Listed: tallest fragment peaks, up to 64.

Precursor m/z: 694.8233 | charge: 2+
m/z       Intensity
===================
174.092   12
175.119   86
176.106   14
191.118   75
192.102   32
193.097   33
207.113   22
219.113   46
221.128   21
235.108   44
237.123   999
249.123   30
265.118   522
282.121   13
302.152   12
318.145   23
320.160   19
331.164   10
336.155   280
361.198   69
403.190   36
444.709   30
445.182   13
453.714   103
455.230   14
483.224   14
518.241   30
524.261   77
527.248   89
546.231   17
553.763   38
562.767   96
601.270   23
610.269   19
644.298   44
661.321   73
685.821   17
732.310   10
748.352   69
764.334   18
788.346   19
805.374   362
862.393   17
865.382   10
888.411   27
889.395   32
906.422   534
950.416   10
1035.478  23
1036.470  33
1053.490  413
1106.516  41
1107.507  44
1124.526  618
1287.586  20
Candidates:
1) TYAFTGSHYWR (confidence 0.99)
Modifications: none
Chemical formula: C66H85N17O17
Explained intensity: 96%
Bonds covered: 10 of 10
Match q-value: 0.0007
Protein: Hemopexin (Hpx, Q91X72)
Protein positions: 272-282
Organism: Mus musculus
Precursor neutral mass: 1387.632 Da
Specificity: one end was not made by the enzyme
Fragment assignments: 237.123 a2+; 1124.526 y9+; 906.422 y7+; 265.118 b2+; 1053.490 y8+; 805.374 y6+; 336.155 b3+; 453.714 y7++; 562.767 y9++; 527.248 y8++; 175.119 y1+; 524.261 y3+; 191.118 internal AF-CO; 661.321 y4+; 748.352 y5+; 361.198 y2+; 219.113 internal AF; 235.108 internal YA; 1107.507 y9-NH3+; 644.298 y10++; 1106.516 y9-H2O+; 553.763 y9-H2O++; 403.190 y6++; 1036.470 y8-NH3+; 889.395 y7-NH3+; 518.241 y8-H2O++; 249.123 internal FT; 444.709 y7-H2O++; 888.411 y7-H2O+; 1035.478 y8-H2O+; 318.145 b3-H2O+; 207.113 internal YA-CO; 221.128 internal FT-CO; 1287.586 y10+; 320.160 internal AFT; 788.346 y6-NH3+; 685.821 p-H2O++; 483.224 b4+; 455.230 a4+; 445.182 internal GSHY; 282.121 internal GSH; 302.152 internal AFT-H2O; 865.382 b8+

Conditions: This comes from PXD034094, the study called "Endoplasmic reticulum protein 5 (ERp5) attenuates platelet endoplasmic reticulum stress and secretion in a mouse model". Material from Mus musculus was analysed. Recorded for this sample: genotype: wild type; material: platelet releasate; treatment: thrombin 0.5 U/ml; time: 5 min; sex: male. The sample was digested using trypsin. The instrument was Q Exactive HF, and the fragmentation method was HCD.